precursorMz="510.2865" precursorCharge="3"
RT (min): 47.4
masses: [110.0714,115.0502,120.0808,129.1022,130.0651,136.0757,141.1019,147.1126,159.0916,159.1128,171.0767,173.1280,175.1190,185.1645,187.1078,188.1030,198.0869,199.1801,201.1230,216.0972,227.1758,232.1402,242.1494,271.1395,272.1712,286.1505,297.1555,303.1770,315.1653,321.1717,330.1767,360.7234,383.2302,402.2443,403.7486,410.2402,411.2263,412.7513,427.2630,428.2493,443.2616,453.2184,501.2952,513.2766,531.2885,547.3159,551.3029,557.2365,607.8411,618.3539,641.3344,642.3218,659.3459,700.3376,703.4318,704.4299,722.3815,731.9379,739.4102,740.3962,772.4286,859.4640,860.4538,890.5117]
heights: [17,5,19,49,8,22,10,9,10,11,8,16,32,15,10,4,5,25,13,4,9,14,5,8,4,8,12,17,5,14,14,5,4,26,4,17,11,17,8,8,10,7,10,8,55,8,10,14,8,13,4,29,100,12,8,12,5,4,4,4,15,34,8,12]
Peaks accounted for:
175.1190: y1 +R
303.1770: y2 +Q
402.2443: y3 +V
531.2885: y4 +E
659.3459: y5 +Q
330.1767: y5(2+)
772.4286: y6 +I
859.4640: y7 +S
551.3029: y8(2+) +K[+114.0429]
607.8411: y9(2+) +L
216.0972: b2 +QS
315.1653: b3 +V
428.2493: b4 +L
286.1505: y2-NH3
513.2766: y4-H2O
641.3344: y5-H2O
642.3218: y5-NH3
321.1717: y5-H2O(2+)
198.0869: b2-H2O
297.1555: b3-H2O
410.2402: b4-H2O
411.2263: b4-NH3
739.4102: b6-H2O
740.3962: b6-NH3
188.1030: a2
159.1128: int. SV-CO
173.1280: int. SI-CO
187.1078: int. SV
201.1230: int. SI
242.1494: int. IQ
443.2616: int. LK[+114.0429]S
Candidate peptides:
#1 QSVLK[+114.0429]SIQEVQR 99%
Mods: a diglycine remnant of ubiquitin on K5; Calculated monoisotopic mass: 1527.8369 Da; Precursor mass error: +0.5 ppm; Cleavages seen: 10 of 11; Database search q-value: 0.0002; Neutral mass: 1527.838 Da; Residues whose order the peaks leave open: Q1-S2

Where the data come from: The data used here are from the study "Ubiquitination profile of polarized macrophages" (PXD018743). Derived from Mus musculus. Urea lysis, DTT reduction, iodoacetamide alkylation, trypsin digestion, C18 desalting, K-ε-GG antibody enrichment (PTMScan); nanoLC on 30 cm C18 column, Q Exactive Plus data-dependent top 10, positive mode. Sample details: material: macrophages; treatment: interleukin-4; extract: K-ε-GG ubiquitin remnant peptide enrichment. The peptides come from proteins digested with trypsin. The fragmentation method was HCD.